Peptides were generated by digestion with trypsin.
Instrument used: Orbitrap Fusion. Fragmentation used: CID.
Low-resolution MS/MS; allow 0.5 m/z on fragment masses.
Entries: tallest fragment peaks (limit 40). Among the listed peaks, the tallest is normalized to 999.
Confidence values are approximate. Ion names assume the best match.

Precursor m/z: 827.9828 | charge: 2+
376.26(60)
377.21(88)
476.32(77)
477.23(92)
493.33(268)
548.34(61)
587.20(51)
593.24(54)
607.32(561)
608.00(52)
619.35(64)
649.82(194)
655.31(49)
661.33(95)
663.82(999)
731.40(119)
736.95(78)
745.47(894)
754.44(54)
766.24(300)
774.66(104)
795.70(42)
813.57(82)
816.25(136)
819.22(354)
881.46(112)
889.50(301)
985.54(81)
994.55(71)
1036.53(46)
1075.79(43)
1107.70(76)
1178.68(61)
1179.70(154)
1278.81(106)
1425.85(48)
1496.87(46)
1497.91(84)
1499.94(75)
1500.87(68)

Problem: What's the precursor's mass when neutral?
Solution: 1653.951 Da, from (m/z − 1.00728) × 2.

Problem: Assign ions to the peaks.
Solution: 376.26 y1, 377.21 b1, 476.32 b2, 477.23 y2, 548.34 y3, 619.35 y4, 661.33 b4, 774.66 b5, 819.22 parent-H2O^2, 881.46 y6, 889.50 b6, 994.55 y7, 1036.53 b7, 1107.70 b8, 1178.68 b9, 1179.70 y9, 1278.81 y10

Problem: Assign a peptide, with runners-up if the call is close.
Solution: [+229.1629]-FVGQLDFAATK[+229.1629]
Match probability: 99%

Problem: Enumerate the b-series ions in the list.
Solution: b1, b2, b4, b5, b6, b7, b8 and b9.

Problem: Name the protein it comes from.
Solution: Nucleolin S homeolog (PAPYR_8034, A0ABQ8UBH7), residues 459 to 469.

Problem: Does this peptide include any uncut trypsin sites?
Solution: No missed sites.

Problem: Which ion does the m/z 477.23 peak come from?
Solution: Identity of m/z 477.23: y2 - the last 2 residues (TK), charge 1+.